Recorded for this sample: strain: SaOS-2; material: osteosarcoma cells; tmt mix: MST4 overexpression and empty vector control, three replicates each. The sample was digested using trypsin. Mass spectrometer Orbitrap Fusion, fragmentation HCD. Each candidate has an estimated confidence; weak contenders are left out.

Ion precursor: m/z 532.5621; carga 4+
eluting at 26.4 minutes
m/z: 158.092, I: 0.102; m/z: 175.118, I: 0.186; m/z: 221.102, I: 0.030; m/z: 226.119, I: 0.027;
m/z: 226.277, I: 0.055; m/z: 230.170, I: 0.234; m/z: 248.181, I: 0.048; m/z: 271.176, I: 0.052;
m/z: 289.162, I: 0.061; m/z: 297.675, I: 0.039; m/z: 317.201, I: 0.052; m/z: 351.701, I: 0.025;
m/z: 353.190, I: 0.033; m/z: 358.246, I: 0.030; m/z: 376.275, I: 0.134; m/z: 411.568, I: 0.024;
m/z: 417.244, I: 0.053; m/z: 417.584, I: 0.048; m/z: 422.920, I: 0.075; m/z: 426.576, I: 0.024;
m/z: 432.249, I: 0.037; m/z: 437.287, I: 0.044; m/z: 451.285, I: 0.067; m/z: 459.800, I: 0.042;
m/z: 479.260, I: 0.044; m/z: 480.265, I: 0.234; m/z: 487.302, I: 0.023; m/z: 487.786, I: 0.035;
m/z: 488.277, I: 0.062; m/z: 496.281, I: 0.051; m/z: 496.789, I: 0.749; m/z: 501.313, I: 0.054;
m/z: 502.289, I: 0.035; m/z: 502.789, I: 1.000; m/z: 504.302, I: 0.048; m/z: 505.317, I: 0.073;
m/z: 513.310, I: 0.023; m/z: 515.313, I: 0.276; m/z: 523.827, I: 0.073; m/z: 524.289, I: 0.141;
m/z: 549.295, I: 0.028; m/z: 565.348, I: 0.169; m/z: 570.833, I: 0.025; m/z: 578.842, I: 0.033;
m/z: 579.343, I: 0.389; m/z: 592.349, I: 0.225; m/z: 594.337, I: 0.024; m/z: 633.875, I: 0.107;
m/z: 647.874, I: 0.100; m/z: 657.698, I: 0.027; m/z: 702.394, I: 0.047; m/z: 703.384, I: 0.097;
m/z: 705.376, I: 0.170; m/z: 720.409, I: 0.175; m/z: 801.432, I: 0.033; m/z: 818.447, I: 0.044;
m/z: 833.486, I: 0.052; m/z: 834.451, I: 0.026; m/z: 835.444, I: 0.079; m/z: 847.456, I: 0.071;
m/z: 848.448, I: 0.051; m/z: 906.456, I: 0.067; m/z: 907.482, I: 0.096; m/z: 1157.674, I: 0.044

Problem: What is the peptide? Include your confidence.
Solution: (+229.16)-K(+229.16)QWQQHIQSEK(+229.16) (0.99)

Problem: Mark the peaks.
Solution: 230.170 = cleaved tag | 351.701 = y4-H2O++ | 358.246 = b2++ | 376.275 = y1 | 417.244 = y5++ | 432.249 = b6+++ | 451.285 = b3++ | 487.302 = y2-H2O | 505.317 = y2 | 515.313 = b4++ | 570.833 = b5-NH3++ | 579.343 = b5++ | 592.349 = y3 | 647.874 = b6++ | 702.394 = y4-H2O | 703.384 = y4-NH3 | 720.409 = y4 | 833.486 = y5 | 1157.674 = b5

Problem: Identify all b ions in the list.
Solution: b2, b3, b4, b5 and b6.

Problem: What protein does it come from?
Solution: Zinc finger CCCH domain-containing protein 7B (ZC3H7B, Q9UGR2), residues 855 to 865.

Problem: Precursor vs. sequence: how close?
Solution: Theory gives m/z 532.5624; the error is then -0.6 ppm.

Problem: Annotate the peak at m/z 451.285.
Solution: You are looking at b3++ at m/z 451.285, which corresponds to the first 3 residues (KQW), charge 2+.